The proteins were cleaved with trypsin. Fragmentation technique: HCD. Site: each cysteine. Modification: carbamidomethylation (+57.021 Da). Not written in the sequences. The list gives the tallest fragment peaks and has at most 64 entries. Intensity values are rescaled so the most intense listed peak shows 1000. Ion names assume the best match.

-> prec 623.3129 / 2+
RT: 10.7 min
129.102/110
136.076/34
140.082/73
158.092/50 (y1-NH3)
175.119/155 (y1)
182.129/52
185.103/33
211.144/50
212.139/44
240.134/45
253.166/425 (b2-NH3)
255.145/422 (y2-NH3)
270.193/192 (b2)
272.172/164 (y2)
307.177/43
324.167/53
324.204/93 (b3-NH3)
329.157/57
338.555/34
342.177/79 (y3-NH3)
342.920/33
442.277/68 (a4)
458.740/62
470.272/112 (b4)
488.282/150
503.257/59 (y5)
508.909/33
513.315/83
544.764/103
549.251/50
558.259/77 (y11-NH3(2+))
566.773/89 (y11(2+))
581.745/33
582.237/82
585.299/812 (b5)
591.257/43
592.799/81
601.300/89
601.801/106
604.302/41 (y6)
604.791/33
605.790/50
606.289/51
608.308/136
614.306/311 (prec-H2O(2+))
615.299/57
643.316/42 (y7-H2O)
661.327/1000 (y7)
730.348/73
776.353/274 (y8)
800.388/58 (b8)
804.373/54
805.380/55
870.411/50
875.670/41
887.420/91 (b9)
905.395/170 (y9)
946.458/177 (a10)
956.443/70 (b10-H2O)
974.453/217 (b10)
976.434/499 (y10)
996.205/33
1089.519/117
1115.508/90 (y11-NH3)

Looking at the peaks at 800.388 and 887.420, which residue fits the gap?
The observed gap, 87.032, agrees with the residue mass of serine (S), 87.032.

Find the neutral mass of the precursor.
Result 1244.611 Da; calc: (m/z − 1.00728) × 2.

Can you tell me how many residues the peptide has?
12 residues long.

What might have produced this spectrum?
IRAEN[Deamidated]GTGSSPR
How sure: very high
Competing matches: none close

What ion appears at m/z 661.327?
The annotation at m/z 661.327 is y7, which stands for the last 7 residues (GTGSSPR), charge 1+.

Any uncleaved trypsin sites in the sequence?
1, after R2.